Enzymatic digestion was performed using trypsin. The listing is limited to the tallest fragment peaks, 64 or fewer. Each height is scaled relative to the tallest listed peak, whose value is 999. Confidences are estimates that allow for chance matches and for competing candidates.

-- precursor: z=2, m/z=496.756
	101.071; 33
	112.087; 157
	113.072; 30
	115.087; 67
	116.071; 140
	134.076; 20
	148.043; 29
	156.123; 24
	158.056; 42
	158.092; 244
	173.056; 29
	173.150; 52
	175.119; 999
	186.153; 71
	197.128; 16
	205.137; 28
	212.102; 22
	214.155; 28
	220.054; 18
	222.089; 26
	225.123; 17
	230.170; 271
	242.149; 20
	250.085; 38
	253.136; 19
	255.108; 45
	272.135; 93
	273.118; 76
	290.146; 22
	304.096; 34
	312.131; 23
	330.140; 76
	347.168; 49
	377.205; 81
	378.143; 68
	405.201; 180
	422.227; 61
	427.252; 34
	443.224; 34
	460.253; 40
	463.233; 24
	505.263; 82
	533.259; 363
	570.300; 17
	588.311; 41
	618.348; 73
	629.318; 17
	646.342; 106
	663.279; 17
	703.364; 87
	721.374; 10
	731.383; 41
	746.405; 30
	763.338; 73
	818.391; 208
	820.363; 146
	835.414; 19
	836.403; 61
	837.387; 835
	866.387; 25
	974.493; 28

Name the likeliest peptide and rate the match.
RRM(ox)SVGDR
Certainty: confident

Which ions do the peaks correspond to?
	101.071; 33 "unknown"
	112.087; 157 "Imm-R-NH3"
	113.072; 30 "unknown"
	115.087; 67 "unknown"
	116.071; 140 "unknown"
	134.076; 20 "unknown"
	148.043; 29 "unknown"
	156.123; 24 "unknown"
	158.056; 42 "unknown"
	158.092; 244 "y1-NH3"
	173.056; 29 "internal-GD"
	173.150; 52 "unknown"
	175.119; 999 "y1"
	186.153; 71 "unknown"
	197.128; 16 "unknown"
	205.137; 28 "unknown"
	212.102; 22 "unknown"
	214.155; 28 "unknown"
	220.054; 18 "unknown"
	222.089; 26 "unknown"
	225.123; 17 "unknown"
	230.170; 271 "unknown"
	242.149; 20 "unknown"
	250.085; 38 "unknown"
	253.136; 19 "unknown"
	255.108; 45 "unknown"
	272.135; 93 "y2-H2O"
	273.118; 76 "y2-NH3"
	290.146; 22 "y2"
	304.096; 34 "unknown"
	312.131; 23 "unknown"
	330.140; 76 "y3-NH3"
	347.168; 49 "y3"
	377.205; 81 "unknown"
	378.143; 68 "unknown"
	405.201; 180 "unknown"
	422.227; 61 "unknown"
	427.252; 34 "unknown"
	443.224; 34 "b3-NH3"
	460.253; 40 "unknown"
	463.233; 24 "unknown"
	505.263; 82 "unknown"
	533.259; 363 "y5"
	570.300; 17 "unknown"
	588.311; 41 "unknown"
	618.348; 73 "a5"
	629.318; 17 "b5-NH3"
	646.342; 106 "b5"
	663.279; 17 "y6-NH3"
	703.364; 87 "b6"
	721.374; 10 "unknown"
	731.383; 41 "unknown"
	746.405; 30 "unknown"
	763.338; 73 "unknown"
	818.391; 208 "b7"
	820.363; 146 "unknown"
	835.414; 19 "unknown"
	836.403; 61 "y7"
	837.387; 835 "unknown"
	866.387; 25 "unknown"
	974.493; 28 "unknown"

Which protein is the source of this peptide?
Tensin-1 (TNS1, Q9HBL0), residues 1494 to 1501.

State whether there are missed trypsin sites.
Missed sites: 2, after R1 and R2.

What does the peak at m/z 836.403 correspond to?
m/z 836.403: y7, the last 7 residues (RMSVGDR), charge 1+.